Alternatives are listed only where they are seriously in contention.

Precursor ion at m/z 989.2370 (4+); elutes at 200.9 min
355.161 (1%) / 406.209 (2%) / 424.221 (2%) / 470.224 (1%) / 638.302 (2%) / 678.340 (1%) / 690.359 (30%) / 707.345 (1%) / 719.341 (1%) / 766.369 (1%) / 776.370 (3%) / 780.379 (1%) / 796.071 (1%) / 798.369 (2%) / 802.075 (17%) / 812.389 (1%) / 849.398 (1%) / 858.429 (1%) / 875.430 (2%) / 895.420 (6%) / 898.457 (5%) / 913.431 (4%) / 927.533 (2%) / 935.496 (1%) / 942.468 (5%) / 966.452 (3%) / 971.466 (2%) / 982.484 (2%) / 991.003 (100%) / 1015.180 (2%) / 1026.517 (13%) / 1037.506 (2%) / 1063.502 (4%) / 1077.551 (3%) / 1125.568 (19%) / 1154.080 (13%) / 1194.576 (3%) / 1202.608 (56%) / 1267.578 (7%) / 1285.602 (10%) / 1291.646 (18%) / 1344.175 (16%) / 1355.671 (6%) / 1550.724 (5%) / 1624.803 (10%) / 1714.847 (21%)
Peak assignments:
mz,ion
690.359,y(6)
1355.671,y(12)
678.340,y(12)++
942.468,y(17)++
991.003,y(18)++
1026.517,y(19)++
1125.568,y(21)++
1154.080,y(22)++
1202.608,y(23)++
802.075,y(23)+++
1344.175,y(25)++
470.224,b(5)
812.389,b(9)
913.431,b(10)
1267.578,b(13)
1550.724,b(15)
982.484,y(18)-NH3++
707.345,b(8)-H2O
895.420,b(10)-H2O
355.161,internal PQE
424.221,internal PAPAS
Suggested sequence: TEAPAPASSTPQEPWPGPTAPSPTSRPPWAVDPAFAER - 0.90
Modifications: none; Formula: C178H261N47O56; Precursor mass error: +4.3 ppm; Matched intensity: 75%; Bond coverage: 12 of 37; Taxon: Homo sapiens; Precursor neutral mass: 3952.919 Da; Order not shown by the fragments: T1-A5, P6-S9, P11-E13, P14-W15, P18-T19, S22-R26, P27-D32, P33-R38

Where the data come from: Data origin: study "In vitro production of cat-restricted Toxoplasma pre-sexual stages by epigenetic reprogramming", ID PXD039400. Species in the dataset: Homo sapiens and Toxoplasma gondii RH. The peptides result from digestion with trypsin. Mass spectrometer used: Q Exactive HF.